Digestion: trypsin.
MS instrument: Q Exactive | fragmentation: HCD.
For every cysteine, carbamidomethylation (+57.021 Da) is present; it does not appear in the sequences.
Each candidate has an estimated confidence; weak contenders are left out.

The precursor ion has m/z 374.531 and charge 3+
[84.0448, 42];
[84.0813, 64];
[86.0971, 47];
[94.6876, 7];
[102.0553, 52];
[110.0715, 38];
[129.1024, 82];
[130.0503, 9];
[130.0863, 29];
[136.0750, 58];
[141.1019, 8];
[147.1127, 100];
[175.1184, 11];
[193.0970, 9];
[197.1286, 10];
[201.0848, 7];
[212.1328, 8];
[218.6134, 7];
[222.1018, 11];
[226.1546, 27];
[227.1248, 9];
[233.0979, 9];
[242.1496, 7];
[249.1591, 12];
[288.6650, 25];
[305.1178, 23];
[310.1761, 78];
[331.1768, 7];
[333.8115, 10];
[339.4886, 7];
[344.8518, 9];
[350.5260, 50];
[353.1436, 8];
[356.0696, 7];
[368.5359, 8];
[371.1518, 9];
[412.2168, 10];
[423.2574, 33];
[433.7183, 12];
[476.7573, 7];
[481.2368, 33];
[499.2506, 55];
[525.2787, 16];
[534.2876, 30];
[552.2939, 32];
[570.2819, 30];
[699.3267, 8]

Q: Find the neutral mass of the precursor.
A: 1120.571 Da, which is the difference m/z − 1.00728 multiplied by 3.

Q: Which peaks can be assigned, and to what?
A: 147.1127 -> y1, 310.1761 -> y2, 423.2574 -> y3, 212.1328 -> y3(2+), 552.2939 -> y4, 226.1546 -> b2, 412.2168 -> b4, 499.2506 -> b5, 570.2819 -> b6, 699.3267 -> b7, 129.1024 -> y1-H2O, 130.0863 -> y1-NH3, 534.2876 -> y4-H2O, 481.2368 -> b5-H2O, 368.5359 -> precursor-H2O(3+), 201.0848 -> internal AE, 371.1518 -> internal PEGS, 84.0448 -> immonium E-H2O, 84.0813 -> immonium K-NH3, 86.0971 -> immonium L/I, 102.0553 -> immonium E, 136.0750 -> immonium Y

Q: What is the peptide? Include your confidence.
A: KPEGSAELYK (prob. 99%)

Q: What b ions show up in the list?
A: b2, b4, b5, b6 and b7.